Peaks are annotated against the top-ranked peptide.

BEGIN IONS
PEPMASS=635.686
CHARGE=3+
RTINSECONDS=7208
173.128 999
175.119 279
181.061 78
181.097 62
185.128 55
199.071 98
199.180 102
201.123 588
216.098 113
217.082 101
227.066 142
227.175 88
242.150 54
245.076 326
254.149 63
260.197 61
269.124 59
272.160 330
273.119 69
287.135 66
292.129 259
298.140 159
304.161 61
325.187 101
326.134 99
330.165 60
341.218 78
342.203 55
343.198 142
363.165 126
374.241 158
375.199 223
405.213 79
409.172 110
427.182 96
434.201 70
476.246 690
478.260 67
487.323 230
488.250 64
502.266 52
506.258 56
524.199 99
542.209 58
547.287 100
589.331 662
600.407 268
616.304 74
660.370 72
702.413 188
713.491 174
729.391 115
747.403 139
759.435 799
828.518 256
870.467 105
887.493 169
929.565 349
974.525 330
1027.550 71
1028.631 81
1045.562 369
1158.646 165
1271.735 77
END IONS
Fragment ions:
173.128,a2
175.119,y1
185.128,internal LA
199.180,internal LL-CO
201.123,b2
216.098,internal SQ
227.175,internal LL
242.150,internal QL
254.149,b3-H2O
272.160,b3
273.119,internal SQG
287.135,y2-NH3
292.129,internal YQ
304.161,y2
325.187,b4-H2O
343.198,b4
363.165,internal AYQ
375.199,y3
405.213,internal YQL
434.201,internal AAYQ
476.246,y4
488.250,b5-H2O
506.258,b5
589.331,y5
616.304,b6-H2O
702.413,y6
729.391,b7-H2O
747.403,b7
759.435,y7
870.467,y8-NH3
887.493,y8
974.525,y9
1027.550,y10-H2O
1045.562,y10
1158.646,y11
1271.735,y12
Candidate peptides:
* SLAAYQLLASQGLLTAER 99%
Mods: none
Theoretical neutral mass: 1904.0367 Da
Share of listed intensity explained: 69%
Bonds covered: 16 of 17
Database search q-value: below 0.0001
Observed mass: 1904.036 Da
Order not shown by the fragments: S1-L2

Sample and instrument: Species in the dataset: Alteromonas macleodii and Ruegeria pomeroyi DSS-3. Cleavage enzyme: trypsin. Instrument | Orbitrap Fusion.